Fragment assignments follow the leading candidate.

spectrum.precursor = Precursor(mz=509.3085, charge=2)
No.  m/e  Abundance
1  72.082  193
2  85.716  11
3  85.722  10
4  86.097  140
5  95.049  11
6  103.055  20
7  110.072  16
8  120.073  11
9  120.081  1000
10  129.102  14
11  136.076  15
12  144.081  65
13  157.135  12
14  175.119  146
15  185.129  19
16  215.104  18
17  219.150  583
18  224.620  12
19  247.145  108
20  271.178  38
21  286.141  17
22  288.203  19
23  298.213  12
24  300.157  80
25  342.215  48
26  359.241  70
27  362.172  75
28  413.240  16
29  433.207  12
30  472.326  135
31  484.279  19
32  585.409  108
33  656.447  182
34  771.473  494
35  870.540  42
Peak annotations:
mz,ion
175.12,y1 +R
288.20,y2 +I
359.24,y3 +A
472.33,y4 +I
585.41,y5 +L
656.45,y6 +A
771.47,y7 +D
870.54,y8 +V
247.15,b2 +FV
362.17,b3 +D
433.21,b4 +A
271.18,y2-NH3
342.22,y3-NH3
219.15,a2
157.14,int. AL-CO
185.13,int. AL
215.10,int. VD
286.14,int. VDA
298.21,int. ALI
300.16,int. DAL
413.24,int. DALI
72.08,immonium V
86.10,immonium L/I
120.08,immonium F
Possible peptides: {"FVDALIAIR": "firm, 99%"}
Calculated mass: 1016.6019 Da; Precursor mass error: +0.6 ppm; Matched intensity: 95%; Bonds covered: 8 of 8; Protein: Glycine cleavage system P protein (SMACR_05995, A0A8S8ZUT7); Residues: 966-974; Species: Sordaria macrospora; Precursor neutral mass: 1016.602 Da

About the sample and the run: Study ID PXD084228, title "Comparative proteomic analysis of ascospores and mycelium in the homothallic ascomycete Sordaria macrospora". organism=Sordaria macrospora. Conditions of this sample: genotype: wild type; medium: SWG medium. The peptides result from digestion with trypsin. Note that the data were acquired on Q Exactive HF with HCD fragmentation.